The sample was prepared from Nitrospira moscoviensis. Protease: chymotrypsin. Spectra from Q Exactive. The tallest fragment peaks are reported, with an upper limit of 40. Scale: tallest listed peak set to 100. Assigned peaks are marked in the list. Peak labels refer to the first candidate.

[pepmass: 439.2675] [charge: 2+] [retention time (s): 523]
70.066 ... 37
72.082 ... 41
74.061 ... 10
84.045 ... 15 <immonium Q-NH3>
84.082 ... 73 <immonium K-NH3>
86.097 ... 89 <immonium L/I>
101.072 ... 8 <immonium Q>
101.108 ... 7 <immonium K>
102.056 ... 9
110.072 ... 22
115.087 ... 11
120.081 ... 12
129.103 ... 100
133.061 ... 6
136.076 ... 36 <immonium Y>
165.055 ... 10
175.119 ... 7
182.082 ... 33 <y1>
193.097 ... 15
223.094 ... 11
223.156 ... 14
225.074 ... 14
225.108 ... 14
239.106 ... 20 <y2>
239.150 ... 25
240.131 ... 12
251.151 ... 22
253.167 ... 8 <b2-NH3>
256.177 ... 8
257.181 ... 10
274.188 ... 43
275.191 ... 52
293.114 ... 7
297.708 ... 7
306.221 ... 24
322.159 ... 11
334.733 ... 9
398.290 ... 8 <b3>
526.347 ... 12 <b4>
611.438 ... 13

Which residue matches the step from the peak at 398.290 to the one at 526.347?
The two peaks differ by 128.057; this matches glutamine (Q), residue mass 128.059.

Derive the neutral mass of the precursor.
That works out to 876.520 Da: (m/z − 1.00728) × 2.

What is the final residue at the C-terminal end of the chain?
That is tyrosine (Y).

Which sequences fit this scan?
LRKQIGY
Match confidence: 95%